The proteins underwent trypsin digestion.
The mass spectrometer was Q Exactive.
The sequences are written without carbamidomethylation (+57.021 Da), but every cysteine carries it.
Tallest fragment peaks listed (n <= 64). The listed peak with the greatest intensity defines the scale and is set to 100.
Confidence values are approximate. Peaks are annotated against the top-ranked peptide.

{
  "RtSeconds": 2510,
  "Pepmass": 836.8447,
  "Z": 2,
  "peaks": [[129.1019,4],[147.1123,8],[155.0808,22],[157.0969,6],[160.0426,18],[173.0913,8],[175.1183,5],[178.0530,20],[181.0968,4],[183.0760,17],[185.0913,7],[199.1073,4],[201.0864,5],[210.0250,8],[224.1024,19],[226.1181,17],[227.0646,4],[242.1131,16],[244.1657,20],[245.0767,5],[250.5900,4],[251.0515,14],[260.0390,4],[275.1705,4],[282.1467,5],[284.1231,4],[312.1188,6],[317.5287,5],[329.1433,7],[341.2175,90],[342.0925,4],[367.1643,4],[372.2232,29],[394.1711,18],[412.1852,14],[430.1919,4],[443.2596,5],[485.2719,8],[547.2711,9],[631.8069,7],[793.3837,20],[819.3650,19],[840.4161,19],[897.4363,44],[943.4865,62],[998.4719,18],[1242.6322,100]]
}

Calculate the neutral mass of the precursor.
A neutral mass of 1671.675 Da follows from (m/z − 1.00728) × 2.

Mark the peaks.
y1-H2O at 129.1019, y1 at 147.1123, a2 at 173.0913, b2-H2O at 183.0760, b2 at 201.0864, y2 at 244.1657, SPP internal at 282.1467, GPE internal at 284.1231, b3-H2O at 312.1188, y3 at 341.2175, y5 at 485.2719, y8 at 840.4161, y9 at 897.4363, y10 at 998.4719

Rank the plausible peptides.
EAEDDDTGPEEGSPPK
Confidence: secure, 99%
Looks chimeric with: SPGSTPTTPTSSQAPQK/2 at m/z 836.41, with b2 at 185.0913, b3 at 242.1131, y2 at 275.1705, b4 at 329.1433, y3 at 372.2232, b5 at 430.1919, y4 at 443.2596, y9 at 943.4865, y12 at 1242.6322